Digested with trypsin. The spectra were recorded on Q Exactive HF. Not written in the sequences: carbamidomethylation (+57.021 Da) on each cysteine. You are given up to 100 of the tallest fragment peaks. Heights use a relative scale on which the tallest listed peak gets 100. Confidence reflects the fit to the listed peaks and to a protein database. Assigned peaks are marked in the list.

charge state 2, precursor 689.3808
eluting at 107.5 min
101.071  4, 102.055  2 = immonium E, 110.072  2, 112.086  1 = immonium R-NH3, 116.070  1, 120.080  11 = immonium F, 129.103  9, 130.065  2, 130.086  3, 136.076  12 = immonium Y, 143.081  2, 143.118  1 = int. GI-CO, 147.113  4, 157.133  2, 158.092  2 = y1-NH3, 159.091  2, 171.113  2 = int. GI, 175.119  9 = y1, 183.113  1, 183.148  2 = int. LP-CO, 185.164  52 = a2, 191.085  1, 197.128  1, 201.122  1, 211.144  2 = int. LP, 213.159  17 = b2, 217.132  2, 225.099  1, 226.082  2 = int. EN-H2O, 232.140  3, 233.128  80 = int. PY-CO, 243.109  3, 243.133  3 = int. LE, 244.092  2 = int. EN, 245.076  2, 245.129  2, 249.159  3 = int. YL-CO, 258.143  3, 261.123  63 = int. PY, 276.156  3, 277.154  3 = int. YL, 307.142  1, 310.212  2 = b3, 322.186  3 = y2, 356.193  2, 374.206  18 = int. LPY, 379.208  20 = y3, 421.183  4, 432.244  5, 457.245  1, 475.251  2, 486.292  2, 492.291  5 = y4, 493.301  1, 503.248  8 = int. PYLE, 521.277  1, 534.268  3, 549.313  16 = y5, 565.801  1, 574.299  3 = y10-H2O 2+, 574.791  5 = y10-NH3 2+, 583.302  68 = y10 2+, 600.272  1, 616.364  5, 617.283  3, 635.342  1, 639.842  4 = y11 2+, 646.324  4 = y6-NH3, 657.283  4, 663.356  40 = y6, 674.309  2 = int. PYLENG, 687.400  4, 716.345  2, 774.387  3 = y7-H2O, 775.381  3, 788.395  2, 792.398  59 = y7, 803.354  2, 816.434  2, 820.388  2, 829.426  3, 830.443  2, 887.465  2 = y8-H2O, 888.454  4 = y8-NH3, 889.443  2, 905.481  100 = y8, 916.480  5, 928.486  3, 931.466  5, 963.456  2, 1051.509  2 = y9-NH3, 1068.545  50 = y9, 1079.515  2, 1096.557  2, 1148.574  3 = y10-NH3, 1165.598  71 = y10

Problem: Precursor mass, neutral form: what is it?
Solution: 1376.747 Da, which is the difference m/z − 1.00728 multiplied by 2.

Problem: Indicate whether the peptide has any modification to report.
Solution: No modifications to list.

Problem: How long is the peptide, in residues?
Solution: It has 12 residues.

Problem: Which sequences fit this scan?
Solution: VLPYLENGIGFR
Assignment confidence: firm

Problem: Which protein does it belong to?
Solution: DNA-directed RNA polymerase subunit beta (rpoB, A0ABM5M3Q1), residues 318 to 329.

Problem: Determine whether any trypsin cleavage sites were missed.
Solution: The peptide contains none.

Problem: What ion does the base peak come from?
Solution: Assignment for m/z 905.481: y8, i.e. the last 8 residues (LENGIGFR), charge 1+.

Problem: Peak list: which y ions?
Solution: y1, y2, y3, y4, y5, y6, y7, y8, y9, y10 and y11.